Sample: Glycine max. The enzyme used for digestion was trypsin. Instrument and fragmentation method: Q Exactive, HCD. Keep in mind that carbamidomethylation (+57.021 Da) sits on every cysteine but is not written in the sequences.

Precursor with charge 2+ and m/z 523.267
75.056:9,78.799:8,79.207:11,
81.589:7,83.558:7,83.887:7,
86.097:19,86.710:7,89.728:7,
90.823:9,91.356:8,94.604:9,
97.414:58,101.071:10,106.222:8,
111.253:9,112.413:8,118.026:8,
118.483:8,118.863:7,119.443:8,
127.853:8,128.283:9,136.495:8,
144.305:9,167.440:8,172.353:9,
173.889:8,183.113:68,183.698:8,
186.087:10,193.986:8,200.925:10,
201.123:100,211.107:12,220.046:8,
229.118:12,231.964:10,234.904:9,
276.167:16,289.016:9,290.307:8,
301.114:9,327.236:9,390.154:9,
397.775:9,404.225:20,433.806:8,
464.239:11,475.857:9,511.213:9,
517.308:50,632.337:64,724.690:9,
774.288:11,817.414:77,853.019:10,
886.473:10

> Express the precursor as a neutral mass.
Neutral mass: 1044.519 Da; formula: (m/z − 1.00728) × 2.

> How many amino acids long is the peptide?
9 residues in total.

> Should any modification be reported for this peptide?
None to report.

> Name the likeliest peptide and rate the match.
EVGQDIQTR, firm

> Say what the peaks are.
a2 = 201.123; y7 = 817.414; y5 = 632.337; y4 = 517.308; y3 = 404.225; immonium L/I = 86.097; y2 = 276.167; b2-H2O = 211.107; b2 = 229.118; immonium Q = 101.071; internal GQ = 186.087; b5-H2O = 511.213; internal GQD = 301.114

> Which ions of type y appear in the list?
y2, y3, y4, y5 and y7.